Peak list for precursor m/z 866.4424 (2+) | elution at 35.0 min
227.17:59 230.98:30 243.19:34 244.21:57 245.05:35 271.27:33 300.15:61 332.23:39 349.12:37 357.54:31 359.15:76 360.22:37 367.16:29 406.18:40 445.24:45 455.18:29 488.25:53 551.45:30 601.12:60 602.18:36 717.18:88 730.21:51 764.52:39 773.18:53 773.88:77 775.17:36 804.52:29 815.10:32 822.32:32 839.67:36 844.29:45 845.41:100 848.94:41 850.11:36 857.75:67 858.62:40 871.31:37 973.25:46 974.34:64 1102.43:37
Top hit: SVLSEDKENELEALR
Probability correct: 99%
Calculated mass: 1730.8687 Da
Intensity explained: 26%
Cleavages seen: 9 of 14
Measured neutral mass: 1730.870 Da
Fragment matches:
227.17 59 none
230.98 30 none
243.19 34 none
244.21 57 none
245.05 35 none
271.27 33 none
300.15 61 b3
332.23 39 none
349.12 37 none
357.54 31 none
359.15 76 y3
360.22 37 none
367.16 29 none
406.18 40 none
445.24 45 none
455.18 29 none
488.25 53 y4
551.45 30 y9++
601.12 60 y5
602.18 36 none
717.18 88 none
730.21 51 y6
764.52 39 none
773.18 53 y13++
773.88 77 none
775.17 36 none
804.52 29 none
815.10 32 none
822.32 32 none
839.67 36 none
844.29 45 y7
845.41 100 none
848.94 41 none
850.11 36 none
857.75 67 none
858.62 40 none
871.31 37 none
973.25 46 y8
974.34 64 none
1102.43 37 none

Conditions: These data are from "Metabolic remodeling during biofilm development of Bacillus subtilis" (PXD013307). Sample origin: Bacillus subtilis subsp. subtilis NCIB 3610 = ATCC 6051 = DSM 10. Sample details: strain: NCIB 3610; material: pellicle biofilm cells; time: 28 h. enzyme=trypsin. MS2 fragmentation method: HCD. Fragment tolerance: 0.5 m/z.